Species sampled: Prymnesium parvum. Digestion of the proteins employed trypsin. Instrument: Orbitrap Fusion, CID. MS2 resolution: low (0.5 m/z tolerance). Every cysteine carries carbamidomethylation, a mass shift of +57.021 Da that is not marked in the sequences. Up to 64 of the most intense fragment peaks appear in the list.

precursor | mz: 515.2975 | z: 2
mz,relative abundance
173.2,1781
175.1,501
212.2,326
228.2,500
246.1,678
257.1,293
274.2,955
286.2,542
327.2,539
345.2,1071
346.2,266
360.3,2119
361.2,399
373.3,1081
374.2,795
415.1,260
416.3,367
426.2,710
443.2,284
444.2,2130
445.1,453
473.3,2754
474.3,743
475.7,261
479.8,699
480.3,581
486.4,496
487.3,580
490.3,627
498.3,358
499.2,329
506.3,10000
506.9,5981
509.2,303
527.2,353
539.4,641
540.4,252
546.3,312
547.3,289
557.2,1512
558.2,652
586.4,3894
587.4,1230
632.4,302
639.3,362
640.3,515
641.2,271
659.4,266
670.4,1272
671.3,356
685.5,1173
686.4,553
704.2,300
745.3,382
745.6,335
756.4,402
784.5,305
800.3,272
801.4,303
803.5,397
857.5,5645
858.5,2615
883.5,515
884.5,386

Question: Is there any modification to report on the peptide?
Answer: The answer is no.

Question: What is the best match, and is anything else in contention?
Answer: ATGDVLLNVK (0.99)

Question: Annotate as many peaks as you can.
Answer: {"173.2": "b2", "212.2": "b3-18", "228.2": "y2-18", "246.1": "y2", "327.2": "b4-18", "345.2": "b4", "360.3": "y3", "361.2": "y3 13C", "426.2": "b5-18", "444.2": "b5", "445.1": "b5 13C", "473.3": "y4", "474.3": "y4 13C", "506.3": "precursor-18^2+", "539.4": "b6-18", "540.4": "b6-18 13C", "557.2": "b6", "558.2": "b6 13C", "586.4": "y5", "587.4": "y5 13C", "670.4": "b7", "671.3": "b7 13C", "685.5": "y6", "686.4": "y6 13C", "756.4": "a8", "784.5": "b8", "857.5": "y8", "858.5": "y8 13C", "883.5": "b9"}

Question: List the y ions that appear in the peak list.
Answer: y2, y3, y4, y5, y6 and y8.

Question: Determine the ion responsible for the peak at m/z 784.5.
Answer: The peak at m/z 784.5 belongs to b8, i.e. the first 8 residues (ATGDVLLN), charge 1+.